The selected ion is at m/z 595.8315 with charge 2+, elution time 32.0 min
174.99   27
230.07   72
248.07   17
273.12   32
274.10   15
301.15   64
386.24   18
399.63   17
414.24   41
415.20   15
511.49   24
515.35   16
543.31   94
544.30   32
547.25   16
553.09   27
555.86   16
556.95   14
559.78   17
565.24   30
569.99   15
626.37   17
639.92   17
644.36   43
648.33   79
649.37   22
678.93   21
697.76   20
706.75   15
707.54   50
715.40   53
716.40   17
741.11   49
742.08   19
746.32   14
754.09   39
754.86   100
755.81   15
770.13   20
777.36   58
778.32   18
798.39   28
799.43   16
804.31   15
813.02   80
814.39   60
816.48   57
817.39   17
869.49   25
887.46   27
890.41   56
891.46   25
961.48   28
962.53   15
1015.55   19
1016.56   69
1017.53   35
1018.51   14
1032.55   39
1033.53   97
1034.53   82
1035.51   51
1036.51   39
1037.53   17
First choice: (+229.16)-AIETATAER
Assignment confidence: 0.99
Formula: C47[13C]4H88N13[15N]O18 | Monoisotopic mass: 1189.6506 Da | Error: -1.8 ppm | Bonds covered: 8 of 8 | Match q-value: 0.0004 | Protein match: Uncharacterized protein (PECAL_1P21810, A0A8J2SDT0) | Position in protein: 121-129 | Organism: Pelagomonas calceolata | Observed mass: 1189.648 Da | Stretches of unproven order: none
Labelled peaks: 174.99 y1, 273.12 a1, 301.15 b1, 386.24 a2, 414.24 b2, 415.20 b2 M+1, 515.35 a3, 543.31 b3, 544.30 b3 M+1, 547.25 y5, 626.37 b4-18, 644.36 b4, 648.33 y6, 649.37 y6 M+1, 715.40 b5, 716.40 b5 M+1, 777.36 y7, 778.32 y7 M+1, 798.39 b6-18, 799.43 b6-18 M+1, 816.48 b6, 817.39 b6 M+1, 869.49 b7-18, 887.46 b7, 890.41 y8, 891.46 y8 M+1, 1016.56 b8, 1017.53 b8 M+1

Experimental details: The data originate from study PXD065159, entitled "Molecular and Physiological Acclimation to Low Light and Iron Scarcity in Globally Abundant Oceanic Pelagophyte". Organism: Pelagomonas calceolata. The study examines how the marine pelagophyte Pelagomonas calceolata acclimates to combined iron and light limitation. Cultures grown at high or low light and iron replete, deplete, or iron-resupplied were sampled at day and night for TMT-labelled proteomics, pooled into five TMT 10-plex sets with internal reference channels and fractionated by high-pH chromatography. Cell pellets lysed, proteins reduced, alkylated, trypsin digested, C18 desalted, TMT10plex labelled with pooled reference channels, five sets fractionated by high-pH C18 and analysed on an LTQ Orbitrap Velos. Sample details: strain: CCMP1756; material: cells; medium: Aquil synthetic seawater; mixed conditions: iron replete, deplete and resupply at high and low light, day and night, plus pooled reference; fraction: 9. Proteolytic enzyme: trypsin. Mass spectrometer: LTQ Orbitrap Velos. Fragmentation method: CID. The fragment scans are low resolution (about ±0.5 m/z).